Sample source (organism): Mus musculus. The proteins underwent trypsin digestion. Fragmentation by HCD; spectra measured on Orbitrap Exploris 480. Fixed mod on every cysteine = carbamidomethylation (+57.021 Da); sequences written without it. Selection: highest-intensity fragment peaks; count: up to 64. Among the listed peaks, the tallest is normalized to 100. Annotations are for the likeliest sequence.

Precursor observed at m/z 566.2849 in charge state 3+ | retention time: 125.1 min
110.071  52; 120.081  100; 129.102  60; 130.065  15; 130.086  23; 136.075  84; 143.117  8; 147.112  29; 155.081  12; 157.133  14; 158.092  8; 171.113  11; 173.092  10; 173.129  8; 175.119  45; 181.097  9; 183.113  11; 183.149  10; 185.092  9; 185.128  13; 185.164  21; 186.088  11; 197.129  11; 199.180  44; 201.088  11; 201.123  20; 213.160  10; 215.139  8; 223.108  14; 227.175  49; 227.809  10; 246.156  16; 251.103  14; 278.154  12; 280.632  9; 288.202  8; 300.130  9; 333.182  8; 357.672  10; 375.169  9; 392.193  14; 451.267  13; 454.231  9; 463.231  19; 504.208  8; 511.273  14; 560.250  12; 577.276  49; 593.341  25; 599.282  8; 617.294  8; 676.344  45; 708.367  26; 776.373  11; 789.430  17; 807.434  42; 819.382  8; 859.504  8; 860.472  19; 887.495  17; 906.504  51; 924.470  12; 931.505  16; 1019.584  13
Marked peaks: 129.102 y1-18, 130.086 y1-17, 136.075 immonium Y, 147.112 y1, 173.092 a2, 201.088 b2, 278.154 y2, 280.632 y5-17^2+, 300.130 internal-NAN, 375.169 y3-17, 392.193 y3, 454.231 b5-18, 463.231 y4, 560.250 y5-17, 577.276 y5, 617.294 b6-18, 676.344 y6, 789.430 y7, 819.382 b8-18, 860.472 y8, 931.505 y9
Top candidate: EAALSYMAALVNANMK
Confidence in the match: confident
Modified residues: none
Precursor error: +0.3 ppm
Share of listed intensity explained: 36%
Bond coverage: 10 of 15
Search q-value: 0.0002
Neutral mass: 1695.833 Da
Order taken from the database: E1-A2, A3-M7